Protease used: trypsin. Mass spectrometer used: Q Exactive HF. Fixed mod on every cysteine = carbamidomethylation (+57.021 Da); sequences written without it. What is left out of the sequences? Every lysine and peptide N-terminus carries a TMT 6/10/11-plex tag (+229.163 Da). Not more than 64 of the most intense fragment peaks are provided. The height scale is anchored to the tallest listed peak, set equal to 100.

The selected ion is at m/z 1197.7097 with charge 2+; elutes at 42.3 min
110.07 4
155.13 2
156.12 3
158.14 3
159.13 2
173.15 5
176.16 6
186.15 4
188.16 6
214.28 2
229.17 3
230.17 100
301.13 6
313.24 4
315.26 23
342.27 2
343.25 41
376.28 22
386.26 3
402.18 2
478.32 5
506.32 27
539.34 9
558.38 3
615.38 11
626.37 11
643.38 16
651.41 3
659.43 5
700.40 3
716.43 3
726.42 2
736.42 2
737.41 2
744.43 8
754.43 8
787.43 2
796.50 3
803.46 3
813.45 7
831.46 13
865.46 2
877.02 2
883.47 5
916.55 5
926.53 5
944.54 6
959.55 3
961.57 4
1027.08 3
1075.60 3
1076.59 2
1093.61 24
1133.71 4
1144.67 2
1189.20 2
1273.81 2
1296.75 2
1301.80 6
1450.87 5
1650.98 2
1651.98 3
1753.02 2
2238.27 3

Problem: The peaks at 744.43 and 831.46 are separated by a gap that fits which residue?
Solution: That is a gap of 87.03, so it matches serine (S) (residue mass 87.03).

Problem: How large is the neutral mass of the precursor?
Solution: 2393.405 Da [(m/z − 1.00728) × 2].

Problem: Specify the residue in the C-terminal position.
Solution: Lysine, symbol K.

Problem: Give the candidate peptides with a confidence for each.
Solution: IYHTSIKPLEQSYK
Certainty: secure

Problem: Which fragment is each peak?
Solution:
110.07,imm H
230.17,tag ion
301.13,YH internal
315.26,a(1)+
343.25,b(1)+
376.28,y(1)+
402.18,YHT internal
478.32,a(2)+
506.32,b(2)+
539.34,y(2)+
558.38,SIK internal
615.38,a(3)+
626.37,y(3)+
643.38,b(3)+
651.41,b(7)++
659.43,TSIK internal
716.43,a(4)+
726.42,b(4)-H2O+
736.42,y(4)-H2O+
737.41,y(4)-NH3+
744.43,b(4)+
754.43,y(4)+
803.46,a(5)+
813.45,b(5)-H2O+
831.46,b(5)+
865.46,y(5)-H2O+
883.47,y(5)+
916.55,a(6)+
926.53,b(6)-H2O+
944.54,b(6)+
1075.60,y(7)-H2O+
1076.59,y(7)-NH3+
1093.61,y(7)+
1189.20,prec-NH3++
1273.81,a(7)+
1301.80,b(7)+
1450.87,y(8)+
1650.98,y(10)+
1651.98,y(10)+ iso1

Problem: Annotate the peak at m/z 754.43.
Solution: m/z 754.43: y(4)+, the last 4 residues (QSYK), charge 1+.